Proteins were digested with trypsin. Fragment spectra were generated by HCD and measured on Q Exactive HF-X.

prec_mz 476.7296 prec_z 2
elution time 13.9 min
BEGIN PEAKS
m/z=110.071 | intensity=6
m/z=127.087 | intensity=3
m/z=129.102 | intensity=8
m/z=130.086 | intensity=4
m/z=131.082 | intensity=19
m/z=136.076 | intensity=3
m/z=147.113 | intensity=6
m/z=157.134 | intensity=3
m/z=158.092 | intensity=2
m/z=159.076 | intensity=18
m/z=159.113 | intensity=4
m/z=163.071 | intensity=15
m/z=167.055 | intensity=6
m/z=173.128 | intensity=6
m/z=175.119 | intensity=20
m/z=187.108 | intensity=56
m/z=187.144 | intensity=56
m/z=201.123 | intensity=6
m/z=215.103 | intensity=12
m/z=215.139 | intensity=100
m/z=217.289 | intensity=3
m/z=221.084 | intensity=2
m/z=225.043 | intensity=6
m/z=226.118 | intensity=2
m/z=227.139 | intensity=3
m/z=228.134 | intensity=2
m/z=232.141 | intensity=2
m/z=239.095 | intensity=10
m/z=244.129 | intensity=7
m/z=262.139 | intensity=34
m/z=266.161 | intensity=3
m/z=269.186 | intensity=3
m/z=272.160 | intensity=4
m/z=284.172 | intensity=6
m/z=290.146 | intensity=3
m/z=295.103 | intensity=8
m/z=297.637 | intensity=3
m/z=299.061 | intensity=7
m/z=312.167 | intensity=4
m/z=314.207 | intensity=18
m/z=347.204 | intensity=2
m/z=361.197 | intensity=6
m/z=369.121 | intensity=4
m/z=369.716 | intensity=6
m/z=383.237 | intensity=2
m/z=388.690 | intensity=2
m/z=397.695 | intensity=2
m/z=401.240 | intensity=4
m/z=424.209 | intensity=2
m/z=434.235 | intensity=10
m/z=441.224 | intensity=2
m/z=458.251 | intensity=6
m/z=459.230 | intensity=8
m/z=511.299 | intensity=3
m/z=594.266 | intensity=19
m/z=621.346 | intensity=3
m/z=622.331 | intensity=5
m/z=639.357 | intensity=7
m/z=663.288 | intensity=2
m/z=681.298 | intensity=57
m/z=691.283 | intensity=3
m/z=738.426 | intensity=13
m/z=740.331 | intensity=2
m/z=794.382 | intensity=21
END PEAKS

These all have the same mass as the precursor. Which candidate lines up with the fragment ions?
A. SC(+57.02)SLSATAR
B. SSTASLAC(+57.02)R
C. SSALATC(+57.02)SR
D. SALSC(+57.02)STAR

D, namely SALSC(+57.02)STAR. How many b and y ions does each candidate match? 2 for A, 1 for B, 3 for C and 10 for D.

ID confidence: 99%
Fragment ions:
131.08  a2
158.09  y1-NH3
159.08  b2
175.12  y1
272.16  b3
297.64  y5++
347.20  y3
388.69  y7-H2O++
397.70  y7++
424.21  y8-H2O++
434.24  y4
594.27  y5
663.29  y6-H2O
681.30  y6
794.38  y7